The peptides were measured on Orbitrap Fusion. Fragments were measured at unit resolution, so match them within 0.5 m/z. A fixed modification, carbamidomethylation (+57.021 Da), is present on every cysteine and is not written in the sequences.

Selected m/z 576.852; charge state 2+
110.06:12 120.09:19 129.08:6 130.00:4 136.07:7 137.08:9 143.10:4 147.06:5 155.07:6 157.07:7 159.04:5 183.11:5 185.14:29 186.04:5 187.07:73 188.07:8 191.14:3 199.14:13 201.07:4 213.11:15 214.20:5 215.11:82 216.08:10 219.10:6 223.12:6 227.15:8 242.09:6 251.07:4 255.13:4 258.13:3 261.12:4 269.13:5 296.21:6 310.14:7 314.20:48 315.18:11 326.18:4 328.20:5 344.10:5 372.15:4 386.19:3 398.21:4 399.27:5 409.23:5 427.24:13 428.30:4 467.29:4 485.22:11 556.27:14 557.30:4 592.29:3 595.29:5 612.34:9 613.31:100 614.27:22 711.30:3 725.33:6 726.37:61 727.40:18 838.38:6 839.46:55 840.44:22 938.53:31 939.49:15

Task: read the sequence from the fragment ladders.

With a charge of 2+, the precursor at m/z 576.852 amounts to 1151.689 Da as a neutral molecule.

We read the y series from the C-terminus, starting from water plus a proton (19.018):
y(n) 185.14: +166.12 = a gap of unknown composition
y(n) 242.09: +56.95 = G
y(n) 398.21: +156.12 = possibly R, or G + V
y(n) 485.22: +87.01 = S
y(n) 556.27: +71.05 = A
y(n) 613.31: +57.04 = G
y(n) 726.37: +113.06 = L/I
y(n) 839.46: +113.09 = L/I
y(n) 938.53: +99.07 = V
The last y ion falls 214.17 short of MH+, which corresponds to possibly D + V, or L/I + T

b series, read from the N-terminus, starting from a proton (1.007):
b2 215.11: +214.10 = possibly D + V, or L/I + T
b3 314.20: +99.09 = V
b4 427.24: +113.04 = L/I

Partial sequence: [214.10]VLLGAS[156.12]G[166.12]. L stands for leucine or isoleucine, which have the same mass.

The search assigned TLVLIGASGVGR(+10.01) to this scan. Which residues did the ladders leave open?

214.10 Da is TL, whose residues add up to 214.132.
156.12 Da is GV, whose residues add up to 156.090.
166.12 Da is R(+10.01), whose residues add up to 166.109.
The peptide's calculated mass is 1151.690 Da.

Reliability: 0.99
Peak assignments: y_1 (185.14), a_2 (187.07), b_2 (215.11), y_2 (242.09), b_3-H2O (296.21), b_3 (314.20), y_4 (398.21), a_4 (399.27), b_4-H2O (409.23), b_4 (427.24), b_4 isotope (428.30), y_5-H2O (467.29), y_5 (485.22), y_6 (556.27), y_6 isotope (557.30), y_7-H2O (595.29), y_7 (613.31), y_7 isotope (614.27), y_8 (726.37), y_8 isotope (727.40), y_9 (839.46), y_9 isotope (840.44), y_10 (938.53), y_10 isotope (939.49)